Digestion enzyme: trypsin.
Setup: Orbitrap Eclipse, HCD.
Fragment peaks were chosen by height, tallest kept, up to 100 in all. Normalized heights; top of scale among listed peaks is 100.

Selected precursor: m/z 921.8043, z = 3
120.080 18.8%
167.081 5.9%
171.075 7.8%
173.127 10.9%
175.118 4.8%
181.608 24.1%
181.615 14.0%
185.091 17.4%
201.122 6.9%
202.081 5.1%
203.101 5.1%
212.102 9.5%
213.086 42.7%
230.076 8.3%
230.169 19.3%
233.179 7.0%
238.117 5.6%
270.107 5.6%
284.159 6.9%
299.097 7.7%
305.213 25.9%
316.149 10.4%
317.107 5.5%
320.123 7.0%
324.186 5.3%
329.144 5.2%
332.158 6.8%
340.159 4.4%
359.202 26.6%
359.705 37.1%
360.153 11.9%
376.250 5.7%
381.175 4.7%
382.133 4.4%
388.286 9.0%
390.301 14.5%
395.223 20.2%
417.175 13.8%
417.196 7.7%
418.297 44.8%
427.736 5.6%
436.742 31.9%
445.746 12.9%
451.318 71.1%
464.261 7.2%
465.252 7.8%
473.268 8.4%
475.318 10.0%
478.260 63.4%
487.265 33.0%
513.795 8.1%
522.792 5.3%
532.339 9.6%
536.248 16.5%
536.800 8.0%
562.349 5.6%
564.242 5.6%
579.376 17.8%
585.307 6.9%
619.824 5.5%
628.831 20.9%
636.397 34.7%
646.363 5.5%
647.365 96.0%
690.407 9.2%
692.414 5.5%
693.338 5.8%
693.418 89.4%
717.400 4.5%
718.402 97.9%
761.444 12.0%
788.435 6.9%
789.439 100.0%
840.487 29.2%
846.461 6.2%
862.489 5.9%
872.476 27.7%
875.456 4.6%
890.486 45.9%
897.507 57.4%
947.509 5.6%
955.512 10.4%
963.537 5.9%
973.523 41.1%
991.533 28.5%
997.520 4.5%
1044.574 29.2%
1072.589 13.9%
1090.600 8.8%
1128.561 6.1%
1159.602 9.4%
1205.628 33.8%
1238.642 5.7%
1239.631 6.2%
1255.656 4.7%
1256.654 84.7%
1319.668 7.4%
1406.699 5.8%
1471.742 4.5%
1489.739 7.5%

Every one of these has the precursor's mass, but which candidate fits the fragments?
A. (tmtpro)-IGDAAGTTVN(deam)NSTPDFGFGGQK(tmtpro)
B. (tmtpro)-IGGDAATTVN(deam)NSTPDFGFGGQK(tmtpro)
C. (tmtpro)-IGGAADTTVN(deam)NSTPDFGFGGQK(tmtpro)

(tmtpro)-IGGDAATTVN(deam)NSTPDFGFGGQK(tmtpro), candidate B. Matched b and y ions by option: 20 for A, 23 for B and 21 for C.

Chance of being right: 95%
Annotation:
120.080: F immonium
173.127: internal TV-CO
185.091: internal PD-CO
201.122: internal TV
202.081: internal NS
203.101: internal TT
213.086: internal PD
230.076: internal N(deam)N
299.097: internal N(deam)NS-H2O
305.213: tag ion
316.149: internal TVN(deam)
317.107: internal N(deam)NS
320.123: internal DFG
329.144: internal VN(deam)N
360.153: internal PDF
390.301: a1
417.175: internal PDFG
417.196: internal TTVN(deam)
418.297: b1
451.318: y1
475.318: b2
522.792: y7 2+
532.339: b3
562.349: y2-NH3
564.242: internal PDFGF
579.376: y2
619.824: y9-H2O 2+
628.831: y9 2+
636.397: y3
647.365: b4
690.407: a5
693.418: y4
718.402: b5
761.444: a6
789.439: b6
840.487: y5
862.489: a7
872.476: b7-H2O
890.486: b7
897.507: y6
963.537: a8
973.523: b8-H2O
991.533: b8
1044.574: y7
1072.589: b9-H2O
1090.600: b9
1159.602: y8
1205.628: b10
1238.642: y9-H2O
1239.631: y9-NH3
1256.654: y9
1319.668: b11
1406.699: b12
1489.739: b13-H2O